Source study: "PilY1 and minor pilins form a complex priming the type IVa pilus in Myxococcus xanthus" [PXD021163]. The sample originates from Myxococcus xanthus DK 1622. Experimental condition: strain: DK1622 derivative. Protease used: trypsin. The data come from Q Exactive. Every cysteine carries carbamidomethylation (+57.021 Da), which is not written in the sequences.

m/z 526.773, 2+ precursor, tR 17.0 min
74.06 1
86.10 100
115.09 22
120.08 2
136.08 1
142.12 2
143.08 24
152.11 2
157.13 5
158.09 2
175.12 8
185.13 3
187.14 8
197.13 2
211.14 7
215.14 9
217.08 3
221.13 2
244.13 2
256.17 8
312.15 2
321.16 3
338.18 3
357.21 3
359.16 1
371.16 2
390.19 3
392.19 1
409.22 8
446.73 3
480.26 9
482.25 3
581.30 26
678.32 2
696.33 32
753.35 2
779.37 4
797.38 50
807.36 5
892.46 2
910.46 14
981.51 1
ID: AALTDTAAYR
Estimated confidence: 99%
Modifications: none
Chemical formula: C45H73N13O16
Calculated mass: 1051.5298 Da
Species: Myxococcus xanthus
Measured neutral mass: 1051.531 Da
Annotated peaks:
74.06,immonium T
86.10,immonium L/I
115.09,a2
136.08,immonium Y
143.08,b2
157.13,internal-AL-CO
158.09,y1-NH3
175.12,y1
185.13,internal-AL
187.14,internal-LT-CO
197.13,internal-LT-H2O
215.14,internal-LT
217.08,internal-TD
244.13,internal-TAA
256.17,b3
321.16,y2-NH3
338.18,y2
357.21,b4
359.16,internal-DTAA
390.19,y7-H2O^2+
392.19,y3-NH3
409.22,y3
446.73,y8-H2O^2+
480.26,y4
482.25,y9-H2O^2+
581.30,y5
678.32,y6-H2O
696.33,y6
779.37,y7-H2O
797.38,y7
892.46,y8-H2O
910.46,y8
981.51,y9